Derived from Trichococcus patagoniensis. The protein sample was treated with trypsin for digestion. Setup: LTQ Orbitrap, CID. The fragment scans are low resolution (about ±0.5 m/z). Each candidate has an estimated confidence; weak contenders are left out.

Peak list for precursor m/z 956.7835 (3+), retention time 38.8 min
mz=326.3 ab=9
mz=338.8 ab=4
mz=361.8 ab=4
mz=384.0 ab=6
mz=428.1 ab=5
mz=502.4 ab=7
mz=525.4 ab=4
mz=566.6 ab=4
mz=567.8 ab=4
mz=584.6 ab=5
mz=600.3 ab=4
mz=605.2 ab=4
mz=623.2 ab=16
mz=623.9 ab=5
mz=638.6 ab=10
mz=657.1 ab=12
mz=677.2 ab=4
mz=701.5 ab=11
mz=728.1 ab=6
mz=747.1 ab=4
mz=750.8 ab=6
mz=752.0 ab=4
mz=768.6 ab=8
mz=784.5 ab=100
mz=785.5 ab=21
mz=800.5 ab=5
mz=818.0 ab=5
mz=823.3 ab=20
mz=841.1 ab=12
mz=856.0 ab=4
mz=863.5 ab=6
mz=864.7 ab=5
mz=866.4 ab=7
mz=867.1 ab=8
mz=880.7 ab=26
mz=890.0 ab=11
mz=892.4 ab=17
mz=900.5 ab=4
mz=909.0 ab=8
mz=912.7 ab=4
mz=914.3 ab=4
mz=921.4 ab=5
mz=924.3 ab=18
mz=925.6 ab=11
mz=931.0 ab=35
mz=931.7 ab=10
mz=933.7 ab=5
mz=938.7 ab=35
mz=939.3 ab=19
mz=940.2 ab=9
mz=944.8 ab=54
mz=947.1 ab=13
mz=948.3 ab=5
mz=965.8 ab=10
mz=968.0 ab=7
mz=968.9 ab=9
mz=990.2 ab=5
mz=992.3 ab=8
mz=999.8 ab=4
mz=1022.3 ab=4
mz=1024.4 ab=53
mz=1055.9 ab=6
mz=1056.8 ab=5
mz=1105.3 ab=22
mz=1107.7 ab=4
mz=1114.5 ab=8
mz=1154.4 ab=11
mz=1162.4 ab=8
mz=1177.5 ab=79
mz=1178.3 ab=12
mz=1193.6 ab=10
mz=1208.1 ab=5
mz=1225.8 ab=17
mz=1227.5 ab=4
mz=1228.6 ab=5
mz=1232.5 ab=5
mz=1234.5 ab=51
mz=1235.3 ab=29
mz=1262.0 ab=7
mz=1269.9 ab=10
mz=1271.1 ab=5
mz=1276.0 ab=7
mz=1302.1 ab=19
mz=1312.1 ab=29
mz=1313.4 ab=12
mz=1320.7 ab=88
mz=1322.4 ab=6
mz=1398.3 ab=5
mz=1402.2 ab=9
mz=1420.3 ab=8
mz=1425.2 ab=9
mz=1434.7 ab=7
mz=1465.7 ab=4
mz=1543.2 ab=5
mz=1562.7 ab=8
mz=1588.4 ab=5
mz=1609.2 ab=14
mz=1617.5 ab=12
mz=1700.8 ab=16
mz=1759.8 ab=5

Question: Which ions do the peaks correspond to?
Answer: 338.8 y(5)++, 502.4 y(8)++, 866.4 y(14)++, 931.0 y(15)++, 1024.4 y(16)++, 1105.3 y(17)++, 1114.5 y(9)-H2O, 1162.4 b(20)++, 1177.5 y(19)++, 1228.6 y(10)-NH3, 1234.5 y(20)++, 1269.9 y(21)++, 1320.7 y(22)++

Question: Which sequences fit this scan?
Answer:
1. EVTANGSYWENGEWIETEPMEIKR [0.99]